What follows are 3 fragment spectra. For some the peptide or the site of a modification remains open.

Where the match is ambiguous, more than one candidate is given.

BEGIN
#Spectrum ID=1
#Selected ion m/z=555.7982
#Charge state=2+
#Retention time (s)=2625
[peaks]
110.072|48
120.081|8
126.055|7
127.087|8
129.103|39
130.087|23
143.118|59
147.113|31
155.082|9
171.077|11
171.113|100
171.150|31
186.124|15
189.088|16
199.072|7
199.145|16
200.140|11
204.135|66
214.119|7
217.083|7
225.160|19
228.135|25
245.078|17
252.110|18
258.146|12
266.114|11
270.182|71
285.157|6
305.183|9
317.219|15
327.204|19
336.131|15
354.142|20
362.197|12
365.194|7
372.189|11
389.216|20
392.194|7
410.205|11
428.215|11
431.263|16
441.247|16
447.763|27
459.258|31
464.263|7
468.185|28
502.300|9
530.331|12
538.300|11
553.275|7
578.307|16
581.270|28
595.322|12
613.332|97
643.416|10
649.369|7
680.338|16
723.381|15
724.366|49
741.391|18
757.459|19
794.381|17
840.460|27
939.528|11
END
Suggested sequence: SEHNLVNIGK
Probability correct: 50%
Not ruled out: SEHNLVNLGK - 50%
These differ only by I and L, which have the same mass.
Fragment ions (top candidate): 110.072: Imm-H, 129.103: y1-H2O+, 130.087: y1-NH3+, 147.113: y1+, 186.124: y2-H2O+, 189.088: a2+, 199.072: b2-H2O+, 204.135: y2+, 217.083: b2+, 285.157: int. NIG, 317.219: y3+, 327.204: int. NLV, 336.131: b3-H2O+, 354.142: b3+, 365.194: int. HNL, 431.263: y4+, 441.247: int. NLVN, 447.763: y8++, 464.263: int. HNLV, 468.185: b4+, 530.331: y5+, 553.275: a5+, 581.270: b5+, 643.416: y6+, 680.338: b6+, 757.459: y7+, 794.381: b7+

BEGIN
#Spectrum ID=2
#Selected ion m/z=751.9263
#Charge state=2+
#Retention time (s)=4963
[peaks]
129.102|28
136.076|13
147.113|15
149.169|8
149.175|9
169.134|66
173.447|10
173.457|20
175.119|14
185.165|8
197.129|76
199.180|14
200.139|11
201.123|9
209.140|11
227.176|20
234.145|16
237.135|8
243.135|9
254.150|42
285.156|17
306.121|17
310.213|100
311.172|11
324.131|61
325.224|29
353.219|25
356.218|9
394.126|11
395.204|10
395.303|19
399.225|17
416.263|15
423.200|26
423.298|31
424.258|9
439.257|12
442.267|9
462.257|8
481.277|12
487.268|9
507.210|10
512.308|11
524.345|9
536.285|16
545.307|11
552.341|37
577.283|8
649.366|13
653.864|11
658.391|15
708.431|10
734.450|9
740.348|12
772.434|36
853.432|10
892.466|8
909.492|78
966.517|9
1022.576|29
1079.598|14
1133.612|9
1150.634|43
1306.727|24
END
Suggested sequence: PVGVQIHNIELQR
Probability correct: 99%
Fragment ions: 169.134: a2+, 175.119: y1+, 197.129: b2+, 254.150: b3+, 285.156: int. GVQ, 325.224: a4+, 353.219: b4+, 356.218: int. IEL, 416.263: y3+, 481.277: b5+, 545.307: y4+, 653.864: y11++, 658.391: y5+, 772.434: y6+, 892.466: y7-NH3+, 909.492: y7+, 1022.576: y8+, 1133.612: y9-NH3+, 1150.634: y9+, 1306.727: y11+

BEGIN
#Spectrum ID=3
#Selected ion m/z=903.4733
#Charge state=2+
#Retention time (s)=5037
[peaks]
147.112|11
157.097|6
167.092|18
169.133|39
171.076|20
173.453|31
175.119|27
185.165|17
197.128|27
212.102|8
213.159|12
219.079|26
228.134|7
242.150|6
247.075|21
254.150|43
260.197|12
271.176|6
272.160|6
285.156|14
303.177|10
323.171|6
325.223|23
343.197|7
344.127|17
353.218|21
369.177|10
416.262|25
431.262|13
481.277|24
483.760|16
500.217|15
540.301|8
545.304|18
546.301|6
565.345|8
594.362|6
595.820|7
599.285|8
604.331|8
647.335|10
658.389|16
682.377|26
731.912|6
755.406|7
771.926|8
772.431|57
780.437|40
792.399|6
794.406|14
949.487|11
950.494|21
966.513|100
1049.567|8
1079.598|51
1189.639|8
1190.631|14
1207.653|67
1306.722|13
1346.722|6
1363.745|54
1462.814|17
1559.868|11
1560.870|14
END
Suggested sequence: DMPVGVQIH(cam)NIELQR
Probability correct: 90%
Fragment ions: 157.097: int. VG, 169.133: int. PV-CO, 175.119: y1+, 197.128: int. PV, 219.079: a2+, 228.134: int. VQ, 242.150: int. QI, 247.075: b2+, 254.150: int. PVG, 285.156: int. GVQ, 303.177: y2+, 344.127: b3+, 353.218: int. PVGV, 416.262: y3+, 481.277: int. PVGVQ, 483.760: y7++, 500.217: b5+, 540.301: y8++, 545.304: y4+, 594.362: int. PVGVQI, 595.820: y9-NH3++, 599.285: b6+, 604.331: y9++, 658.389: y5+, 682.377: y11++, 731.912: y12++, 755.406: y6-NH3+, 771.926: y13-NH3++, 772.431: y6+, 780.437: y13++, 949.487: y7-NH3+, 966.513: y7+, 1079.598: y8+, 1189.639: y9-H2O+, 1190.631: y9-NH3+, 1207.653: y9+, 1306.722: y10+, 1346.722: y11-NH3+, 1363.745: y11+, 1462.814: y12+, 1559.868: y13+, 1560.870: y13+ isotope

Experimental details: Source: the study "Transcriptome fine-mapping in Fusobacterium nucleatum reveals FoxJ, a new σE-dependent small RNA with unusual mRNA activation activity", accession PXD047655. The biological source of the sample is Fusobacterium nucleatum subsp. nucleatum ATCC 23726. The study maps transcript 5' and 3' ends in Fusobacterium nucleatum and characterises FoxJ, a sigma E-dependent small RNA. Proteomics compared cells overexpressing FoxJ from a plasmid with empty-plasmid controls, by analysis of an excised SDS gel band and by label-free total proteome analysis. The protease here was trypsin. Fragment spectra were generated by HCD and measured on Orbitrap Fusion.